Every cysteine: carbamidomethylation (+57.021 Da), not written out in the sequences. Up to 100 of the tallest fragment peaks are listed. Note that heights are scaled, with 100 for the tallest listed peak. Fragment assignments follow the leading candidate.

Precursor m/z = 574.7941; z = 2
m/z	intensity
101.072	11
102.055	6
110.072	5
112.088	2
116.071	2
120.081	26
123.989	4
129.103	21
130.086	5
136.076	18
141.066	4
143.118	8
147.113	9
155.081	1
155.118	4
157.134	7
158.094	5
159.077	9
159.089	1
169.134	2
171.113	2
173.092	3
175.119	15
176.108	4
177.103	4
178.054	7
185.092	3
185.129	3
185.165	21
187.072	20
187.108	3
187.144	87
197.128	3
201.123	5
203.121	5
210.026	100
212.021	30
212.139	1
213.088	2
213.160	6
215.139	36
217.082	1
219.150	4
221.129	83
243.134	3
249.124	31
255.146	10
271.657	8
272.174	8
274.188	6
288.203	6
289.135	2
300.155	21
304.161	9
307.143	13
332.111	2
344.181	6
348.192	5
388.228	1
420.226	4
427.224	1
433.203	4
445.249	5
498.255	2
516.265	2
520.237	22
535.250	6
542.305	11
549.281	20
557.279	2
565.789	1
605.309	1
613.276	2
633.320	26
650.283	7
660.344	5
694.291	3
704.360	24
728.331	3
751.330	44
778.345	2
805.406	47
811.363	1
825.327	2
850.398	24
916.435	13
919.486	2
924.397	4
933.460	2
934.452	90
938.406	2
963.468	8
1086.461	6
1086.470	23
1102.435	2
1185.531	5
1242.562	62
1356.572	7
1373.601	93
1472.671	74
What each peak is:
* 102.055 = Imm-E
* 112.088 = Imm-R-NH3
* 158.094 = y1-NH3
* 175.119 = y1
* 187.144 = a2
* 197.128 = b2-H2O
* 215.139 = b2
* 304.161 = y2
* 344.181 = b3
* 427.224 = b4-H2O
* 433.203 = y3
* 498.255 = b5-H2O
* 516.265 = b5
* 520.237 = y4
* 565.789 = parent-H2O^2
* 633.320 = y5
* 704.360 = y6
* 805.406 = y7
* 916.435 = y8-H2O
* 934.452 = y8
Rank 1: TLETALSEER
Certainty: very high
PTMs: none; Formula: C47H81N13O20; Theoretical neutral mass: 1147.5721 Da; Share of listed intensity explained: 29%; Protein's organism: Trypanosoma brucei; Measured neutral mass: 1147.574 Da; Stretches of unproven order: T1-L2

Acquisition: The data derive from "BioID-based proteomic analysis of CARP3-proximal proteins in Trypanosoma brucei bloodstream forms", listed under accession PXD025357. Organism(s): Trypanosoma brucei. Proteins were cut into peptides with trypsin. The instrument was Q Exactive. Processing: isotope clusters collapsed and converted to charge 1; other peaks left as measured.